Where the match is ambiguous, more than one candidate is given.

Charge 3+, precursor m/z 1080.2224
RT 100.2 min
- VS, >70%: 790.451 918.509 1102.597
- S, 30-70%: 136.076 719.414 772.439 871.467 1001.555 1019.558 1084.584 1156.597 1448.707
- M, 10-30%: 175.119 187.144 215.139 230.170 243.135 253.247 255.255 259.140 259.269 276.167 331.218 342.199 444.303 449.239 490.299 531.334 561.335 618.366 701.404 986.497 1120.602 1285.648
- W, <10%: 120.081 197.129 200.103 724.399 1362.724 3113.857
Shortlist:
1. [TMT6plex]-TLSSTAQTTIEIDSLYEGIDFYATITR, 0.99
Mods: a TMT 6/10/11-plex tag on the N-terminus
Theoretical neutral mass: 3237.6496 Da
Matched intensity: 87%
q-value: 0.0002
Precursor neutral mass: 3237.645 Da
Order not shown by the fragments: I10-E11, I12-L15, G18-I19, T24-I25
Peak identities:
m/z 120.081: F immonium
m/z 136.076: Y immonium
m/z 175.119: y(1)
m/z 187.144: int. TI-CO
m/z 197.129: int. TI-H2O
m/z 200.103: int. AQ
m/z 215.139: int. TI
m/z 230.170: whole tag
m/z 243.135: int. IE
m/z 259.140: y(2)-NH3
m/z 276.167: y(2)
m/z 331.218: b(1)
m/z 444.303: b(2)
m/z 449.239: int. YATI
m/z 490.299: y(4)
m/z 531.334: b(3)
m/z 561.335: y(5)
m/z 618.366: b(4)
m/z 701.404: b(5)-H2O
m/z 719.414: b(5)
m/z 724.399: y(6)
m/z 772.439: b(6)-H2O
m/z 790.451: b(6)
m/z 871.467: y(7)
m/z 918.509: b(7)
m/z 986.497: y(8)
m/z 1001.555: b(8)-H2O
m/z 1019.558: b(8)
m/z 1102.597: b(9)-H2O
m/z 1120.602: b(9)
m/z 1156.597: y(10)
m/z 1285.648: y(11)
m/z 1362.724: b(11)
m/z 1448.707: y(12)

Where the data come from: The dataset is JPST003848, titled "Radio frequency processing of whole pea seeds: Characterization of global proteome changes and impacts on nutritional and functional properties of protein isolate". Derived from Lathyrus oleraceus subsp. oleraceus. Conditions of this sample: material: seed protein isolate. The protease used was trypsin. The peptides were measured on Q Exactive.